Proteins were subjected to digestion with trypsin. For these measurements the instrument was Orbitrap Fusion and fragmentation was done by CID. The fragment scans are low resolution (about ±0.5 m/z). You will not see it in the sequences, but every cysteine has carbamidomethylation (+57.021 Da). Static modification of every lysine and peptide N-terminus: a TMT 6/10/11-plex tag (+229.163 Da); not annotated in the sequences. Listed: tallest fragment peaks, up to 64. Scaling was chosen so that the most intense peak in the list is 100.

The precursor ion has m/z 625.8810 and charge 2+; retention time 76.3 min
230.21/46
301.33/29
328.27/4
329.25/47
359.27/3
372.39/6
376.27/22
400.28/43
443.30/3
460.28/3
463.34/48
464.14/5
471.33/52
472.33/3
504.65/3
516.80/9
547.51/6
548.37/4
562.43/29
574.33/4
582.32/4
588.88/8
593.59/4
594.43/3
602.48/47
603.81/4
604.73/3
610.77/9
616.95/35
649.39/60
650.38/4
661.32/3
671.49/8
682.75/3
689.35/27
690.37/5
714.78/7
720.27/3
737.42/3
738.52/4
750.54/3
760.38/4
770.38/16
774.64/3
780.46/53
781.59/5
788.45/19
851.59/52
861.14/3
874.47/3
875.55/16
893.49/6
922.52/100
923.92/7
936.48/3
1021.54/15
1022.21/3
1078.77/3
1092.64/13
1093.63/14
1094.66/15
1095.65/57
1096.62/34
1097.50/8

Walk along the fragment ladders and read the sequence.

The precursor ion at m/z 625.8810 carries charge 2+, so its neutral mass is 1249.747 Da.

y-ion series, C-terminus onward, starting at 19.018 (water plus a proton):
y1 376.27: +357.25 = K(+229.16)
y2 463.34: +87.07 = S
y3 562.43: +99.09 = V
y4 649.39: +86.96 = S
y5 780.46: +131.07 = M
y6 851.59: +71.13 = A
y7 922.52: +70.93 = A
Whole peptide (MH+) minus the last y ion: 328.23 = V with the terminal +229.16

From a start of one proton (1.007), the b ions read from the N-terminal end:
b1 329.25: +328.24 = V with the terminal +229.16
b2 400.28: +71.03 = A
b3 471.33: +71.05 = A
b4 602.48: +131.15 = M
b5 689.35: +86.87 = S
b6 788.45: +99.10 = V
b7 875.55: +87.10 = S
From the last b ion to the whole peptide (MH+, less water): 357.19 = K(+229.16)

The matching sequence is VAAMSVSK, which has a calculated mass of 1249.747 Da.

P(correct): 99%
Assigned peaks: y1 = 376.27, y2 = 463.34, y3 = 562.43, y4 = 649.39, y5 = 780.46, y6 = 851.59, y7 = 922.52, b1 = 329.25, b2 = 400.28, b3 = 471.33, b4 = 602.48, b5 = 689.35, b6 = 788.45, b7 = 875.55, y1-17 = 359.27, b5-18 = 671.49, b6-18 = 770.38, a1 = 301.33, a2 = 372.39, a3 = 443.30, a4 = 574.33, parent-18^2 = 616.95, y2+i = 464.14, b3+i = 472.33, y4+i = 650.38, b5+i = 690.37, y5+i = 781.59